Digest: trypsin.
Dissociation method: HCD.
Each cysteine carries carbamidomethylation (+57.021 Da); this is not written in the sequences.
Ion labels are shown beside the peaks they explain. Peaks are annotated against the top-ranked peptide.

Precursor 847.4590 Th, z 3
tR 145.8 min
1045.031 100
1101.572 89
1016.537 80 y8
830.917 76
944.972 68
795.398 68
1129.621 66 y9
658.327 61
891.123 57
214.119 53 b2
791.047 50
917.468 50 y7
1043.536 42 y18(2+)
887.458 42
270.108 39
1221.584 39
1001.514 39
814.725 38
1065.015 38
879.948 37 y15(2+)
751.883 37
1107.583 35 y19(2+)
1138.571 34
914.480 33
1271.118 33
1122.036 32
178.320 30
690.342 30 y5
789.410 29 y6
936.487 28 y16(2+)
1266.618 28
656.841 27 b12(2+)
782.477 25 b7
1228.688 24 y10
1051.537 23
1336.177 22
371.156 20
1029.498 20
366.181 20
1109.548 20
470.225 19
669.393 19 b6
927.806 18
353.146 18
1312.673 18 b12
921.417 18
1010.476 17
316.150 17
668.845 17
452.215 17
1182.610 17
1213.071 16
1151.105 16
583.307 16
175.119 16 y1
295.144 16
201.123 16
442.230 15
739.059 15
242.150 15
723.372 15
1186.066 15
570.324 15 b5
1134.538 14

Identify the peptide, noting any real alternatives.
VNIKDVLSEGQEVIVQVEKEER
Match confidence: 99%
Other possibilities: none in contention

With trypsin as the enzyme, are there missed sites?
Yes, 2: after K4 and K19.

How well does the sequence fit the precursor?
Against the calculated m/z of 847.4571, the error is +2.3 ppm.

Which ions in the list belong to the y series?
y1, y5, y6, y7, y8, y9, y10, y15, y16, y18 and y19.

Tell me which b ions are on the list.
b2, b5, b6, b7 and b12.